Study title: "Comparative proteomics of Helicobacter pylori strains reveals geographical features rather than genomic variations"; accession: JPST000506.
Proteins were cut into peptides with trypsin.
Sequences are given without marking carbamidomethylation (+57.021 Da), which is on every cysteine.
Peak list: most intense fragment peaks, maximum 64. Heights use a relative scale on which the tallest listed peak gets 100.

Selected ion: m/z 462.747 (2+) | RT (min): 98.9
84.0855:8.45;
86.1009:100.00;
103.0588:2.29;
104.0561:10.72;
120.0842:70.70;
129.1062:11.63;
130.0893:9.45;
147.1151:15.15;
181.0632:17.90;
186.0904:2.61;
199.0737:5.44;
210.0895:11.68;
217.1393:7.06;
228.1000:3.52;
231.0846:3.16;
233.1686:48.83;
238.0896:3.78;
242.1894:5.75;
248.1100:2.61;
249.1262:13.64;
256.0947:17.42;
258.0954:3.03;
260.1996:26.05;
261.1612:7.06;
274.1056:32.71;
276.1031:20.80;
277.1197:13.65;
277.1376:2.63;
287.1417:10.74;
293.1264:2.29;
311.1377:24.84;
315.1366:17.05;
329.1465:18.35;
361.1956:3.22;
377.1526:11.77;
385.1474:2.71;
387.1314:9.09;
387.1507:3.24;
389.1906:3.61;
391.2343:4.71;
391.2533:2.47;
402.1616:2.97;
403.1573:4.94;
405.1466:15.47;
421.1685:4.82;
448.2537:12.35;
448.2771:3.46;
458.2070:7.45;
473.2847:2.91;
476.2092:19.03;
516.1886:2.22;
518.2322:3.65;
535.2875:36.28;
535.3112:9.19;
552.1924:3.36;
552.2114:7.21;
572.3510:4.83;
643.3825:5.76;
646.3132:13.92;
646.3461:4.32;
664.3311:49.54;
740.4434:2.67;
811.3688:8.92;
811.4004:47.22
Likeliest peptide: IFESGMIK
How sure: confident, 99%
Elemental formula: C42H69N9O12S
Monoisotopic mass: 923.4786 Da
Matched intensity: 33%
Bond coverage: 7 of 7
Measured neutral mass: 923.479 Da
Stretches of unproven order: none
Fragment matches:
84.0855:8.45 <unassigned>;
86.1009:100.00 <unassigned>;
103.0588:2.29 <unassigned>;
104.0561:10.72 <unassigned>;
120.0842:70.70 <unassigned>;
129.1062:11.63 <unassigned>;
130.0893:9.45 <unassigned>;
147.1151:15.15 <y(1)+>;
181.0632:17.90 <unassigned>;
186.0904:2.61 <unassigned>;
199.0737:5.44 <unassigned>;
210.0895:11.68 <unassigned>;
217.1393:7.06 <unassigned>;
228.1000:3.52 <unassigned>;
231.0846:3.16 <unassigned>;
233.1686:48.83 <a(2)+>;
238.0896:3.78 <unassigned>;
242.1894:5.75 <unassigned>;
248.1100:2.61 <unassigned>;
249.1262:13.64 <unassigned>;
256.0947:17.42 <unassigned>;
258.0954:3.03 <unassigned>;
260.1996:26.05 <y(2)+>;
261.1612:7.06 <b(2)+>;
274.1056:32.71 <unassigned>;
276.1031:20.80 <int SGM>;
277.1197:13.65 <unassigned>;
277.1376:2.63 <unassigned>;
287.1417:10.74 <unassigned>;
293.1264:2.29 <unassigned>;
311.1377:24.84 <unassigned>;
315.1366:17.05 <unassigned>;
329.1465:18.35 <unassigned>;
361.1956:3.22 <unassigned>;
377.1526:11.77 <unassigned>;
385.1474:2.71 <unassigned>;
387.1314:9.09 <unassigned>;
387.1507:3.24 <unassigned>;
389.1906:3.61 <unassigned>;
391.2343:4.71 <y(3)+>;
391.2533:2.47 <unassigned>;
402.1616:2.97 <unassigned>;
403.1573:4.94 <unassigned>;
405.1466:15.47 <unassigned>;
421.1685:4.82 <int FESG>;
448.2537:12.35 <y(4)+>;
448.2771:3.46 <unassigned>;
458.2070:7.45 <unassigned>;
473.2847:2.91 <unassigned>;
476.2092:19.03 <unassigned>;
516.1886:2.22 <unassigned>;
518.2322:3.65 <unassigned>;
535.2875:36.28 <y(5)+>;
535.3112:9.19 <unassigned>;
552.1924:3.36 <unassigned>;
552.2114:7.21 <unassigned>;
572.3510:4.83 <unassigned>;
643.3825:5.76 <unassigned>;
646.3132:13.92 <y(6)-H2O+>;
646.3461:4.32 <unassigned>;
664.3311:49.54 <y(6)+>;
740.4434:2.67 <unassigned>;
811.3688:8.92 <unassigned>;
811.4004:47.22 <y(7)+>